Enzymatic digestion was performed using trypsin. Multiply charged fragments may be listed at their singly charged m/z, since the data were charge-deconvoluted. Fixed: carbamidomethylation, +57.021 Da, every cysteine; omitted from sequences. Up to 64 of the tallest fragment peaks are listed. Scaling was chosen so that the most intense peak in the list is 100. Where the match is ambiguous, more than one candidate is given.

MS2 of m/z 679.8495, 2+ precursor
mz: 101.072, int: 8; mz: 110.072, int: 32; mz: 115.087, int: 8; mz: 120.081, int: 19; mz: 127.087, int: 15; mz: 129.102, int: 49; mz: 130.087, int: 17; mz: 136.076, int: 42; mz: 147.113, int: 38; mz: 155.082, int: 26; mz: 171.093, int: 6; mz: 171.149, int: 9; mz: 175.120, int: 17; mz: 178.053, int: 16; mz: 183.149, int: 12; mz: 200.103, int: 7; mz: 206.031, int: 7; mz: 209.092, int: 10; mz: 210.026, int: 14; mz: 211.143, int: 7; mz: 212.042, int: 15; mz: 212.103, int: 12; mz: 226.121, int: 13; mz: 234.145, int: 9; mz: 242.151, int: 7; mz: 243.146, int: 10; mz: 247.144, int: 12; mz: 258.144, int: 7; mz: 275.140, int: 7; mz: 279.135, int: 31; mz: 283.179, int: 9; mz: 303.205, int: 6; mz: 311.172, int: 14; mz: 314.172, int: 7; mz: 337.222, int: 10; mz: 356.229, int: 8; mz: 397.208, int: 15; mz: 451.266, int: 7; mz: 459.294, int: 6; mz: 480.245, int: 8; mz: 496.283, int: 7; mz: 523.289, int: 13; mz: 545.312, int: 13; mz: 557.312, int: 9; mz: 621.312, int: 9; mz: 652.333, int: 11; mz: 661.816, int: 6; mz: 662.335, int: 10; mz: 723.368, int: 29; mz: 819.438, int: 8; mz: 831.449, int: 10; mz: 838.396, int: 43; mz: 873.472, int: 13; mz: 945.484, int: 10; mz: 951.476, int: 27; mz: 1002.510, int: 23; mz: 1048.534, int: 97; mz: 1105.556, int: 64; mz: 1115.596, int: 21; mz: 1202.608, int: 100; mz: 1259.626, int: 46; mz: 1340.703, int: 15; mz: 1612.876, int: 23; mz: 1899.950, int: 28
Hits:
  VGPGPLDAEGYGVK | 0.99
Precursor mass error: -2.5 ppm
Intensity explained: 59%
Bonds covered: 11 of 13
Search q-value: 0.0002
Residues the ladder does not order: G10-Y11, G12-V13
Peak identities: 1202.608 -> y(12); 1048.534 -> y(10); 1105.556 -> y(11); 129.102 -> a(2); 1259.626 -> y(13); 838.396 -> y(8); 136.076 -> imm. Y; 147.113 -> y(1); 723.368 -> y(7); 951.476 -> y(9); 155.082 -> int(GP); 130.087 -> y(1)-NH3; 397.208 -> int(PLDA); 127.087 -> int(GP-CO); 311.172 -> b(4); 523.289 -> y(5); 183.149 -> int(PL-CO); 212.103 -> int(GPG); 652.333 -> y(6); 283.179 -> a(4); 621.312 -> y(13)-H2O++; 480.245 -> int(PGPLD); 211.143 -> int(PL); 303.205 -> y(3)